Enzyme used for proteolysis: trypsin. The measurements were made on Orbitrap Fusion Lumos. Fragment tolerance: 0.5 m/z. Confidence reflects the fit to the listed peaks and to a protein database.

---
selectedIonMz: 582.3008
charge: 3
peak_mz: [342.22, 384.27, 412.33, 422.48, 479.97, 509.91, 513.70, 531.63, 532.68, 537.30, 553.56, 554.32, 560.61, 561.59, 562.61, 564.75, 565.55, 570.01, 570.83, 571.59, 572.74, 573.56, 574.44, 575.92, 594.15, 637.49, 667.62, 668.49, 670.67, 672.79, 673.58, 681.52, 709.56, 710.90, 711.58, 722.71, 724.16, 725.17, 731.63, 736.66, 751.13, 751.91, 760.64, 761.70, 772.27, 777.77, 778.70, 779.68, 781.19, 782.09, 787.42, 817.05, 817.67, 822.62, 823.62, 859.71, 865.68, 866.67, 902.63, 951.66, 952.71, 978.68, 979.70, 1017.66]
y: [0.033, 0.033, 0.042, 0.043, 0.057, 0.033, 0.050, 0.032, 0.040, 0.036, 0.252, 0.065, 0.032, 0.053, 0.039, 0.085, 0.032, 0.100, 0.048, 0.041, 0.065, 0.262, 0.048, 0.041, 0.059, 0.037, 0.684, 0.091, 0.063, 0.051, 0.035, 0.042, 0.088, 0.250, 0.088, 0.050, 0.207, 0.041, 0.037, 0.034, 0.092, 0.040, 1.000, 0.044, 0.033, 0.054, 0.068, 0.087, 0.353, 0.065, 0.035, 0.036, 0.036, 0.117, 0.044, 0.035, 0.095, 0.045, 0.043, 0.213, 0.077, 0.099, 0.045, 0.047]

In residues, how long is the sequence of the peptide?
It has 15 residues.

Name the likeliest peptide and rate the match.
SPNIFIDDSQDLRPK (confident, 99%)

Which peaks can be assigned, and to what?
412.33  b4+
537.30  y9++
553.56  y14+++
667.62  y11++
724.16  y12++
751.13  b13++
781.19  y13++
787.42  b7+

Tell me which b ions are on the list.
b4, b7 and b13.

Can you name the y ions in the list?
y9, y11, y12, y13 and y14.

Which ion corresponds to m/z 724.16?
m/z 724.16 represents y12++, namely the last 12 residues (IFIDDSQDLRPK), charge 2+.

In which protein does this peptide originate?
Protein kinase domain-containing protein (SELMODRAFT_37312, D8RXD0), residues 45 to 59.